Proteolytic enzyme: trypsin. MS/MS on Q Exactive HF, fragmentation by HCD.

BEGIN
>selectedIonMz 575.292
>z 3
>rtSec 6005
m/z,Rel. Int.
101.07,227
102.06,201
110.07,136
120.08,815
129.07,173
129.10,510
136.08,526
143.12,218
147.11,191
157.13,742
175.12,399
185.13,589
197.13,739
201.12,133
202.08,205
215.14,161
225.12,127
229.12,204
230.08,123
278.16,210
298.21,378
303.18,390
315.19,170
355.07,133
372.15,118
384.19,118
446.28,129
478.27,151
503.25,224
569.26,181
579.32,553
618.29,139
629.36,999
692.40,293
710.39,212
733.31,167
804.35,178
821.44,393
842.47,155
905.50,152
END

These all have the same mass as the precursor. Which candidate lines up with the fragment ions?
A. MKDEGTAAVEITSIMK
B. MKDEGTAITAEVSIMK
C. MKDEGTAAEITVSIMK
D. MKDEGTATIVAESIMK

Result: A, MKDEGTAAVEITSIMK. b and y ions matched to peaks: 8 for A, 4 for B, 5 for C and 4 for D.

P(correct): 0.99
Fragment annotation:
147.11 y1+
278.16 y2+
478.27 y4+
579.32 y5+
692.40 y6+
821.44 y7+
733.31 b7+
804.35 b8+
129.10 y1-H2O+
102.06 immonium E